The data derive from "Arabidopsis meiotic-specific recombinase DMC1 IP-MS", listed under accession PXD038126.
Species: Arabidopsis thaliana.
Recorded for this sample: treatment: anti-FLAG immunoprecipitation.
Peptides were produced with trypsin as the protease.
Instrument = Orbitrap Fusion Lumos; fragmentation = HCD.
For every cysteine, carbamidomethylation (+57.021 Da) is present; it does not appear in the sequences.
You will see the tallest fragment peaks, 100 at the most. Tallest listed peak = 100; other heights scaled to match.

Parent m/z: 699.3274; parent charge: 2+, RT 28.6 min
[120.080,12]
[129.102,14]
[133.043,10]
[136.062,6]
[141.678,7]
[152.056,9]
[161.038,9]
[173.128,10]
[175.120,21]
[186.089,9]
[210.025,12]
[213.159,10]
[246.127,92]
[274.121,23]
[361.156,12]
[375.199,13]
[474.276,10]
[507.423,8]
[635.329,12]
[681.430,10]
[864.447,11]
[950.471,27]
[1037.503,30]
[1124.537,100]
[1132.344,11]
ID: CLSSSNFQVAER (99%)
Modified residues: only the fixed ones
Elemental formula: C57H92N18O21S
Precursor mass error: -0.2 ppm
Bonds covered: 5 of 11
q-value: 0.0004
Species: Arabidopsis thaliana
Measured neutral mass: 1396.640 Da
Residues the ladder does not order: C1-L2, S5-V9, A10-E11
Identified fragments: 175.120 [y1] | 375.199 [y3] | 950.471 [y8] | 1037.503 [y9] | 1124.537 [y10] | 274.121 [b2] | 361.156 [b3] | 133.043 [a1] | 246.127 [a2] | 120.080 [imm(F)]